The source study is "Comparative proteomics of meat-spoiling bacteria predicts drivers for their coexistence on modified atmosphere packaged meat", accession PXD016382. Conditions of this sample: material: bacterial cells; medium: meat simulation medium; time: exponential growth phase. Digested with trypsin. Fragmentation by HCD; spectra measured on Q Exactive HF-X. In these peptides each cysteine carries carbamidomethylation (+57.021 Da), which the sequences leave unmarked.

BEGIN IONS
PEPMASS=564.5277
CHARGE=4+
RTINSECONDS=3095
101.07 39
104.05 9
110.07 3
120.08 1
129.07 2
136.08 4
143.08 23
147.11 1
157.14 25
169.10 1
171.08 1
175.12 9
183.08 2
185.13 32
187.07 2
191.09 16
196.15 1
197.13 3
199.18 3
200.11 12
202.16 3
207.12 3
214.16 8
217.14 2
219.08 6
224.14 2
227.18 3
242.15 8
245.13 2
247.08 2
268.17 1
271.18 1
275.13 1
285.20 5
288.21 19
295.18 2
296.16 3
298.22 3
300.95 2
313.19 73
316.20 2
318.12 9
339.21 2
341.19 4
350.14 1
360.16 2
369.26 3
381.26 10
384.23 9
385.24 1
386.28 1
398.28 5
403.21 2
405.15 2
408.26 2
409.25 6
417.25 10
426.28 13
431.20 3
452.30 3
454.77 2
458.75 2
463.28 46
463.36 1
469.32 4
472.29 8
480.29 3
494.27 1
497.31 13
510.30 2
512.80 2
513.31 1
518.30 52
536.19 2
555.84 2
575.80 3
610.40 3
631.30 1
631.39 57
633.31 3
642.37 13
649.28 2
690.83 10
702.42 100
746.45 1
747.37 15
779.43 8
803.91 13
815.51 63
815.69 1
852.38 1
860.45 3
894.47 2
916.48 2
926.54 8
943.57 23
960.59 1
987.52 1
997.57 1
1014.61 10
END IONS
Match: SMADMIIIDDYAHHPQEIR (0.99)
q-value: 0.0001 | Precursor neutral mass: 2254.082 Da
Ions assigned: 175.12 = y1, 288.21 = y2, 417.25 = y3, 642.37 = y5, 779.43 = y6, 916.48 = y7, 458.75 = y7++, 494.27 = y8++, 575.80 = y9++, 633.31 = y10++, 690.83 = y11++, 747.37 = y12++, 803.91 = y13++, 860.45 = y14++, 219.08 = b2, 405.15 = b4, 536.19 = b5, 649.28 = b6, 271.18 = y2-NH3, 191.09 = a2, 101.07 = immonium Q, 104.05 = immonium M, 110.07 = immonium H, 136.08 = immonium Y
Probable co-eluting peptide: LAQLAITELR (2+, m/z 564.35): 185.13 = b2, 313.19 = b3, 426.28 = b4, 497.31 = b5, 518.30 = y4, 610.40 = b6, 631.39 = y5, 702.42 = y6, 815.51 = y7, 943.57 = y8, 1014.61 = y9